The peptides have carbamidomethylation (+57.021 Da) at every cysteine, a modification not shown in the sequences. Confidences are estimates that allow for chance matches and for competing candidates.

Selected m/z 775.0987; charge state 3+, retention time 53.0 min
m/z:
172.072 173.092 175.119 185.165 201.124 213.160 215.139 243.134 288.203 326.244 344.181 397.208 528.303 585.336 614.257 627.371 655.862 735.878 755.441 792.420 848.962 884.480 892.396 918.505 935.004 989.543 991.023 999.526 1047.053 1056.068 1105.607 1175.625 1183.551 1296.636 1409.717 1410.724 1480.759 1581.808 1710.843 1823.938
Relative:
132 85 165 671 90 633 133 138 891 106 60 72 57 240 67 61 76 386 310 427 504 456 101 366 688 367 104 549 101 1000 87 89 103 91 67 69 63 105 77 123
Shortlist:
1) IVLETALICAQEPLRVNDLR	0.99
Elemental formula: C101H175N29O31S
Calculated monoisotopic mass: 2322.2730 Da
Explained intensity: 73%
Bonds covered: 11 of 19
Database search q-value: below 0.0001
Protein: Putative transcriptional regulator (Ypuh-like) (scpB, Q0K9B5)
Location: 8-27
Taxon: Cupriavidus necator
Measured neutral mass: 2322.274 Da
Order not shown by the fragments: A10-D18
Fragment ions: y18++ 1056.07, y2 288.20, y16++ 935.00, a2 185.17, b2 213.16, y17++ 999.53, y14++ 848.96, y15++ 884.48, y13++ 792.42, y12++ 735.88, y1 175.12, internal LE 243.13, internal LE-CO 215.14, b3 326.24, y18-H2O++ 1047.05, y19++ 1105.61, internal TA 173.09, y11++ 655.86, b6 627.37, internal LET 344.18

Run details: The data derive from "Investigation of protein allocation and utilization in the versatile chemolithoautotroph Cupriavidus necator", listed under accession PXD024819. The material is from Cupriavidus necator H16. The peptides come from proteins digested with trypsin. Measured on Q Exactive HF (HCD).